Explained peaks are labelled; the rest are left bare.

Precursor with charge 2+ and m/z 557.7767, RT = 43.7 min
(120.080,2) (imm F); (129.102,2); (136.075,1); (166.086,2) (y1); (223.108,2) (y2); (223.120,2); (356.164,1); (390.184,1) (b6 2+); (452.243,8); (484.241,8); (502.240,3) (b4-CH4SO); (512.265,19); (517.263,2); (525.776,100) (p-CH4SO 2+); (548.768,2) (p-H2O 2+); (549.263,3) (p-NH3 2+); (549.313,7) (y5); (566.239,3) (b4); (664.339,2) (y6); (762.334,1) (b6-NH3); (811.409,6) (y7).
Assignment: M(ox)RFDGRLGF [near certain]
Modified residues: oxidation on M1
Calculated mass: 1113.5389 Da
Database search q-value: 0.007
Protein: U8 snoRNA-decapping enzyme (NUDT16, Q96DE0)
Protein positions: 49-57
Organism: Homo sapiens
Neutral mass: 1113.539 Da
Stretches of unproven order: M1-R2, G5-R6

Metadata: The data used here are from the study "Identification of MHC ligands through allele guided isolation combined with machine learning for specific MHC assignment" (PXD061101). Sample source (organism): Homo sapiens. The spectra come from peptides that were not subjected to protease digestion. Fragmentation was carried out by HCD, with Q Exactive as the instrument.